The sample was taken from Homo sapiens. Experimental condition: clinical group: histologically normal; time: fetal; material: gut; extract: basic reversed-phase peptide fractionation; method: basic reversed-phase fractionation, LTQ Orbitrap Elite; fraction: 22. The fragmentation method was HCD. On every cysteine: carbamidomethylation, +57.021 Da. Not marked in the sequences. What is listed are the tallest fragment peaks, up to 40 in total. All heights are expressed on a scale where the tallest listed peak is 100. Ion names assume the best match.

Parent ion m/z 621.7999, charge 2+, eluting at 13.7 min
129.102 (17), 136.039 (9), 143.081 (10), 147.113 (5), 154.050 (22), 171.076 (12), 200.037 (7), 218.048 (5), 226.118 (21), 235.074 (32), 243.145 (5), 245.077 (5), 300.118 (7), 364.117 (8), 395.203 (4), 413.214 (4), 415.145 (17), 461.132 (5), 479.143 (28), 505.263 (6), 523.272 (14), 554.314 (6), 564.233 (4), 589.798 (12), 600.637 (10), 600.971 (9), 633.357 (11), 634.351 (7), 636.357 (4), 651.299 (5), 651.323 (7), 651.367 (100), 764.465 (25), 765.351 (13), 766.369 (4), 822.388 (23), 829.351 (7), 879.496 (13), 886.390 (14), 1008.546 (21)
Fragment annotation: y1 = 147.113, y5 = 554.314, y6 = 651.367, b2 = 235.074, b3 = 364.117, b4 = 479.143, y1-H2O = 129.102, b2-CH4SO = 171.076, b3-CH4SO = 300.118, b4-CH4SO = 415.145, b4-H2O = 461.132, parent-CH4SO(2+) = 589.798, int ED = 245.077, int PGRGH = 505.263
Candidate: SM(+15.99)EDIPGRGHK (99%)
PTMs: oxidation on M2
Formula: C50H83N17O18S
From protein: Latexin (LXN, Q9BS40)
Protein positions: 41-51
Species: Homo sapiens
Precursor neutral mass: 1241.585 Da
Residues whose order the peaks leave open: S1-M2, G7-H10